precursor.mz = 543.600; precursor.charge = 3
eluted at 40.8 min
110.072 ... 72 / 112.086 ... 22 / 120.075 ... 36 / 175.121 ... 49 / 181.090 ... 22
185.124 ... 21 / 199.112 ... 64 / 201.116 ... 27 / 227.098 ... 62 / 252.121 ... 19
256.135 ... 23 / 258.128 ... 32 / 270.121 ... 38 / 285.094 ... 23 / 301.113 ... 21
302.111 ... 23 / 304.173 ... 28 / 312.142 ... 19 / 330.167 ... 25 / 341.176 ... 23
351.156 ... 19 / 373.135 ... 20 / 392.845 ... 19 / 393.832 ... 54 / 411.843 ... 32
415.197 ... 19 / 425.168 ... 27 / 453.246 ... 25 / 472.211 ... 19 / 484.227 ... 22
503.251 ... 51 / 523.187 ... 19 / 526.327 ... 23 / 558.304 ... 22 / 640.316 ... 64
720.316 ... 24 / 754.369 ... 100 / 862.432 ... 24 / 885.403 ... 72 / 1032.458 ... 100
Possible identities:
- IPEGTVFMNHAQER: 90%
Modified residues: none
Formula: C70H109N21O22S
Theoretical neutral mass: 1627.7777 Da
Bond coverage: 6 of 13
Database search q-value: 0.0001
Species: Corynebacterium glutamicum
Annotation:
- 110.072: Imm-H
- 112.086: Imm-R-17
- 175.121: y1
- 415.197: y3-17
- 503.251: y4
- 640.316: y5
- 754.369: y6
- 885.403: y7
- 1032.458: y8

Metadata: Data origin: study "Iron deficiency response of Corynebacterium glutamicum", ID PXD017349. The material is from Corynebacterium glutamicum ATCC 13032. Cells disrupted by bead beating; soluble proteins digested in solution with trypsin; ultrafiltered through a 10 kDa filter; nanoLC-MS/MS shotgun (DDA) and SWATH-MS on a TripleTOF 6600. Sample details: strain: ATCC 13032; genotype: wild type; material: cells; medium: glucose minimal medium; time: late exponential phase; treatment: regular iron; dose: 36 µM iron. Enzyme used for proteolysis: trypsin. MS instrument: TripleTOF 6600.